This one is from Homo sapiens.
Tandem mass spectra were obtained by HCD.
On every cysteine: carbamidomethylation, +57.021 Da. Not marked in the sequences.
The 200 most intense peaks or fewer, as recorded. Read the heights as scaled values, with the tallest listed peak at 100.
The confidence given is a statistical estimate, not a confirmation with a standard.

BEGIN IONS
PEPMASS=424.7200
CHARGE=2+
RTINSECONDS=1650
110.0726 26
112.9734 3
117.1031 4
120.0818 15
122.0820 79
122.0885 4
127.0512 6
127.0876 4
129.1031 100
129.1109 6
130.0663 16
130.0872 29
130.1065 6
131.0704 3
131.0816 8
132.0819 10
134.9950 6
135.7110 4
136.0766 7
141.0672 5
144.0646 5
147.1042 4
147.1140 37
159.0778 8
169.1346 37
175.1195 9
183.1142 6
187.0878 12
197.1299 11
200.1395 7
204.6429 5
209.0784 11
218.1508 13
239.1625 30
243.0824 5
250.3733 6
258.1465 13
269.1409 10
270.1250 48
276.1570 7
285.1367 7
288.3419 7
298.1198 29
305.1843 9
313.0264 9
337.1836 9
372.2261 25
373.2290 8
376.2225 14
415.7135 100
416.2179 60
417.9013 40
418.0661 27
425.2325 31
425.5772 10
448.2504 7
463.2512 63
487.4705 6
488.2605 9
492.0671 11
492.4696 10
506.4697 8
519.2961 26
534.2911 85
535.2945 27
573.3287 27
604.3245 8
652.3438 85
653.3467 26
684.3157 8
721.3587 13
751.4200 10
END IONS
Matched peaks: y1 147.1140 | y2 218.1508 | y3 305.1843 | y4 376.2225 | y5 463.2512 | y6 534.2911 | y1-H2O 129.1031 | y1-NH3 130.0872 | y2-H2O 200.1395 | b2-NH3 298.1198 | b7-H2O 684.3157 | precursor-H2O++ 415.7135 | precursor-H2O++ M+1 416.2179 | y6 M+1 535.2945
Putative peptide: QWASASAK (prob. 99%)
Modified residues: none
Molecular formula: C37H57N11O12
Theoretical neutral mass: 847.4188 Da
Mass error: +7.8 ppm
Organism: Homo sapiens
Measured neutral mass: 847.425 Da
Order not shown by the fragments: Q1-W2